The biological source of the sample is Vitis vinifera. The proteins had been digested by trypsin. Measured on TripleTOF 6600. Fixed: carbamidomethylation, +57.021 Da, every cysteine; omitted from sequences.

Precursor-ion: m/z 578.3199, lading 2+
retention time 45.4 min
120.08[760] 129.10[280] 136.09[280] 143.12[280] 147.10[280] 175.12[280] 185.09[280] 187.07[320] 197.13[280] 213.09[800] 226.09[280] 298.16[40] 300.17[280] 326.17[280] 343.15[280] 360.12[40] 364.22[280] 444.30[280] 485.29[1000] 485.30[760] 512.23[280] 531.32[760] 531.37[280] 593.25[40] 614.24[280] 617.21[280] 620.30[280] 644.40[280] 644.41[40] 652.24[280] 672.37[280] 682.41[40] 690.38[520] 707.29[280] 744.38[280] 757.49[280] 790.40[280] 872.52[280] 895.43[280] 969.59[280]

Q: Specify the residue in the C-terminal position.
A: Arginine (R)

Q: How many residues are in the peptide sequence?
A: Length: 11 residues.

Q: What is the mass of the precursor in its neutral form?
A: In daltons, 1154.625, from (m/z − 1.00728) × 2.

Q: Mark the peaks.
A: 175.12: y(1); 187.07: b(2); 326.17: internal-PDL; 444.30: y(4); 485.29: y(9) 2+; 512.23: b(5); 531.32: y(5); 644.41: y(6); 757.49: y(7); 872.52: y(8); 969.59: y(9)

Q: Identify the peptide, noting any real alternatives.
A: ADPDLLSGIVR - 0.99

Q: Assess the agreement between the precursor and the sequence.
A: Error in ppm: -3.7 (calculated m/z 578.3220).

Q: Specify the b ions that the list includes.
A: b2 and b5.

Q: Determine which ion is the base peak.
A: Peak m/z 485.29 -> y(9) 2+: the last 9 residues (PDLLSGIVR), charge 2+.

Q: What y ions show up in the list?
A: y1, y4, y5, y6, y7, y8 and y9.